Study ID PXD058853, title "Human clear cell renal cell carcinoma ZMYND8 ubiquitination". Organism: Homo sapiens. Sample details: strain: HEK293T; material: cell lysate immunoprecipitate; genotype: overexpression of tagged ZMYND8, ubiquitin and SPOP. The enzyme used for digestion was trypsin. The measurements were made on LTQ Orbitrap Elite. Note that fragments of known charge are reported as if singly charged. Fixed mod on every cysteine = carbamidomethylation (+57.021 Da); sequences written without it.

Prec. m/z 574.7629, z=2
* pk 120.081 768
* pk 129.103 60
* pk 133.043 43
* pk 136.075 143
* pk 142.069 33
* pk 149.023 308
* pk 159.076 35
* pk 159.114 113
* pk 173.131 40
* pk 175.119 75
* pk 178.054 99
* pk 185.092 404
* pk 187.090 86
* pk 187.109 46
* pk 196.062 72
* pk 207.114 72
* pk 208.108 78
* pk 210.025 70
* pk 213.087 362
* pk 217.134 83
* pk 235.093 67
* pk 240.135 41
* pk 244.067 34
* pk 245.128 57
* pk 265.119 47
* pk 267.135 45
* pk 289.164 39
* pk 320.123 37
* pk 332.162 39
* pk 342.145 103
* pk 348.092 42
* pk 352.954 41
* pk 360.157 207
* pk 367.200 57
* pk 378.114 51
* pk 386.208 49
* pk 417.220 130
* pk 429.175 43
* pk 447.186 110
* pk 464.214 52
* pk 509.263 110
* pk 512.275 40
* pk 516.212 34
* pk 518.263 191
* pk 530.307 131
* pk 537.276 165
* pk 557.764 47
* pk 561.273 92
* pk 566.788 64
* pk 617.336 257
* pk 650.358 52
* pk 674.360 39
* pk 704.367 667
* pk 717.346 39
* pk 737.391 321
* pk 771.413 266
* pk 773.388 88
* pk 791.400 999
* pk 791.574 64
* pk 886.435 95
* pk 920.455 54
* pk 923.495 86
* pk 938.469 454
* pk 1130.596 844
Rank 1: MMDPLSGQNR
Probability: 0.90
Molecular formula: C45H77N15O16S2 | Calculated monoisotopic mass: 1147.5114 Da | Precursor mass error: -0.1 ppm | Share of listed intensity explained: 10% | Protein match: Heterogeneous nuclear ribonucleoprotein R (HNRNPR, O43390) | Position in protein: 197-206 | Taxon: Homo sapiens | Termini: one end was not made by the enzyme | Order not fixed by the main ion series: S6-G7
Peak annotations: 175.119 = y1 +R, 289.164 = y2 +N, 417.220 = y3 +Q, 561.273 = y5 +SG, 674.360 = y6 +L, 771.413 = y7 +P, 386.208 = y7^2+, 886.435 = y8 +D, 378.114 = b3 +MMD, 235.093 = a2